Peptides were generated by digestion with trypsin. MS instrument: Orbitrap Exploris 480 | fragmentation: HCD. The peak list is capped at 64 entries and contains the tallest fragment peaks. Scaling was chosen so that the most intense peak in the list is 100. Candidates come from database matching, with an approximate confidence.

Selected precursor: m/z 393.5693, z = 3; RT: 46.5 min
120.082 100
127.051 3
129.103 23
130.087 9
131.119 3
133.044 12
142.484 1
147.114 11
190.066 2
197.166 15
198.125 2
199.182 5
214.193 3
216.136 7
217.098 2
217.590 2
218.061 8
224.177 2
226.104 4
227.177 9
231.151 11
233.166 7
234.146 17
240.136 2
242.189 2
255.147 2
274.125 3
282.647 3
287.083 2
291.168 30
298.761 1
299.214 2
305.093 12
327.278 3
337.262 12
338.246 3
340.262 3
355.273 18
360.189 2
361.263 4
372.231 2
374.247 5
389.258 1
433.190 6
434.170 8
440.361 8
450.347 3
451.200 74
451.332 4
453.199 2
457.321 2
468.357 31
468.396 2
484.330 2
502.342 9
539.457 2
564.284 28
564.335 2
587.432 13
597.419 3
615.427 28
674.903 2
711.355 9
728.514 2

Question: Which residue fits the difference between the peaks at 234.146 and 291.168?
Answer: Observed difference: 57.022. Matching residue: glycine (G). Residue mass: 57.021.

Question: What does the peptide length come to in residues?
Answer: Number of residues: 10.

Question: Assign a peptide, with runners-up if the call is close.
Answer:
- KLLLFIC(+57.02)GSK 99%

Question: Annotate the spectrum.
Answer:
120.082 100 imm(F)
127.051 3 n/a
129.103 23 y1-H2O
130.087 9 y1-NH3
131.119 3 n/a
133.044 12 imm(C(cam))
142.484 1 n/a
147.114 11 y1
190.066 2 internal C(+57.02)G-CO
197.166 15 n/a
198.125 2 n/a
199.182 5 internal LL-CO
214.193 3 a2
216.136 7 y2-H2O
217.098 2 y4-H2O^2
217.590 2 y4-NH3^2
218.061 8 internal C(+57.02)G
224.177 2 b2-H2O
226.104 4 y4^2
227.177 9 internal LL
231.151 11 n/a
233.166 7 n/a
234.146 17 y2
240.136 2 n/a
242.189 2 b2
255.147 2 n/a
274.125 3 internal IC(+57.02)
282.647 3 y5^2
287.083 2 internal C(+57.02)GS-H2O
291.168 30 y3
298.761 1 n/a
299.214 2 b5-H2O^2
305.093 12 internal C(+57.02)GS
327.278 3 a3
337.262 12 b3-H2O
338.246 3 b3-NH3
340.262 3 internal LLL
355.273 18 b3
360.189 2 n/a
361.263 4 n/a
372.231 2 n/a
374.247 5 internal LLF
389.258 1 n/a
433.190 6 y4-H2O
434.170 8 y4-NH3
440.361 8 a4
450.347 3 b4-H2O
451.200 74 y4
451.332 4 b4-NH3
453.199 2 n/a
457.321 2 n/a
468.357 31 b4
468.396 2 n/a
484.330 2 n/a
502.342 9 n/a
539.457 2 n/a
564.284 28 y5
564.335 2 n/a
587.432 13 a5
597.419 3 b5-H2O
615.427 28 b5
674.903 2 n/a
711.355 9 y6
728.514 2 b6

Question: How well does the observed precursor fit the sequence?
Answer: theoretical_mz=393.5704; error=-2.7 ppm.

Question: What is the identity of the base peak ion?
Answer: The ion imm(F) accounts for m/z 120.082: the immonium ion of phenylalanine.